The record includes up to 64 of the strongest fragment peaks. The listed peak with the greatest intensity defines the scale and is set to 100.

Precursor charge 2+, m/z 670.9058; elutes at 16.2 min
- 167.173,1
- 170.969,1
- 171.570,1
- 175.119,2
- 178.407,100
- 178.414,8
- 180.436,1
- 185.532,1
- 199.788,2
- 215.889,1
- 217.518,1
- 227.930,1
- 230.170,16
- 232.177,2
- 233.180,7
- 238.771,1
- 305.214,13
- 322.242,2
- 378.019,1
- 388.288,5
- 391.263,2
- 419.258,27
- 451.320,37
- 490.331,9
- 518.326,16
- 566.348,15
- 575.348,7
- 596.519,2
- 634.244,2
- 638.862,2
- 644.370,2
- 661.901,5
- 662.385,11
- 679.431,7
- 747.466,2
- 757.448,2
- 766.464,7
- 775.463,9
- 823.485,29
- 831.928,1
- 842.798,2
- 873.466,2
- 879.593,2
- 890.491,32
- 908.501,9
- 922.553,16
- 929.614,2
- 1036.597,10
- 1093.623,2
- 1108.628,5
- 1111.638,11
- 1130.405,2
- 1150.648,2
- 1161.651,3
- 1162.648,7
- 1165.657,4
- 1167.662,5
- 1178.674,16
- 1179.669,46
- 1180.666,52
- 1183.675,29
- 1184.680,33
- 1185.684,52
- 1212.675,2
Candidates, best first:
1) [TMTpro]-NVGSLDK[TMTpro] - 99%
Elemental formula: C46[13C]14H103N11[15N]4O18
Theoretical neutral mass: 1339.7957 Da
Mass error: +1.0 ppm
Matched intensity: 35%
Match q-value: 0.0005
Protein: Iron-sulfur cluster assembly enzyme ISCU (ISCU, Q9H1K1)
Observed mass: 1339.797 Da
Residues whose order the peaks leave open: none
Ions assigned: 305.214 -> intact tag | 391.263 -> a1 | 419.258 -> b1 | 451.320 -> y1 | 490.331 -> a2 | 518.326 -> b2 | 566.348 -> y2 | 575.348 -> b3 | 644.370 -> b4-H2O | 661.901 -> parent-H2O²⁺ | 662.385 -> b4 | 679.431 -> y3 | 747.466 -> a5 | 757.448 -> b5-H2O | 766.464 -> y4 | 775.463 -> b5 | 823.485 -> y5 | 873.466 -> b6-NH3 | 890.491 -> b6 | 922.553 -> y6

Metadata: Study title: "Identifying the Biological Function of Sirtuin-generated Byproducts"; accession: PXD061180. Sample source (organism): Homo sapiens. The sample: strain: HCT116; material: cell lysate; extract: soluble fraction after 48-58 °C heat gradient; multiplexed treatments: water control, O-acetyl-ADP-ribose, ADP-ribose, nicotinamide, NAD, AMP (1 mM each). The digest was prepared with trypsin. These are HCD spectra acquired on Orbitrap Fusion Lumos.